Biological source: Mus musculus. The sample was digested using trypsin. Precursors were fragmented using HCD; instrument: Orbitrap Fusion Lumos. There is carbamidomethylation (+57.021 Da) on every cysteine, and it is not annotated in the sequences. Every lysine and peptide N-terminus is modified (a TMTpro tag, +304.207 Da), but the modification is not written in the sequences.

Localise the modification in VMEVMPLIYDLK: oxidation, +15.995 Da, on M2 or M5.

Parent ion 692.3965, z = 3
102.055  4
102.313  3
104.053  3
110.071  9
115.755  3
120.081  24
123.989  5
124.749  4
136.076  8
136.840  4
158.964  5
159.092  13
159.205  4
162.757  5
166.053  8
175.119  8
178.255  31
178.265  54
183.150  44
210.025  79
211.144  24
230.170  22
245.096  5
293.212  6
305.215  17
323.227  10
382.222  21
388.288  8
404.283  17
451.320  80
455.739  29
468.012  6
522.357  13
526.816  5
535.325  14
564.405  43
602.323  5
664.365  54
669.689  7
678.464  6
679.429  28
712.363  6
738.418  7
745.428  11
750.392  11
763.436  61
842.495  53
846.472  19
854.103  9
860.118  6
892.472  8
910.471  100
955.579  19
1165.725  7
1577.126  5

The site is M5, that is, VMEVM[Oxidation]PLIYDLK. b2 at 535.325, b3 at 664.365 and b4 at 763.436 will fit M5 but will not fit M2.

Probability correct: 0.99
Annotation:
* 451.320 = y1
* 564.405 = y2
* 679.429 = y3
* 842.495 = y4
* 955.579 = y5
* 1165.725 = y7
* 404.283 = b1
* 535.325 = b2
* 664.365 = b3
* 763.436 = b4
* 910.471 = b5
* 745.428 = b4-H2O
* 846.472 = b5-CH4SO
* 183.150 = int PL-CO
* 211.144 = int PL
* 245.096 = int M[Oxidation]P
* 602.323 = int PLIYD
* 102.055 = imm. E
* 104.053 = imm. M
* 136.076 = imm. Y
* 305.215 = whole tag